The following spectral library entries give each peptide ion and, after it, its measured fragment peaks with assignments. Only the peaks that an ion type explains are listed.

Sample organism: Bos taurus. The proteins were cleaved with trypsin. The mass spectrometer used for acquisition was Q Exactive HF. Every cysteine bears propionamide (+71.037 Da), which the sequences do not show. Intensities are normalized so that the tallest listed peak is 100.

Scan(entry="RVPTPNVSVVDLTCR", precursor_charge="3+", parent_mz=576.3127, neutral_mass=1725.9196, mz_values=[120.081, 175.119, 417.234, 417.733, 426.244, 450.206, 454.275, 563.302, 665.373, 678.322, 777.391, 833.461, 851.475, 950.535, 963.491], intensity_values=[42.59, 38.29, 32.81, 36.17, 27.78, 40.71, 37.24, 40.93, 78.02, 90.02, 100.00, 57.30, 30.91, 32.12, 32.54], assignment=["b2-NH3^2", "y1", "b8-H2O^2", "b8-NH3^2", "b8^2", "y3", "b4", "y4", "b6", "y5", "y6", "b8-H2O", "b8", "b9", "y8"])
Confidence: high, 99%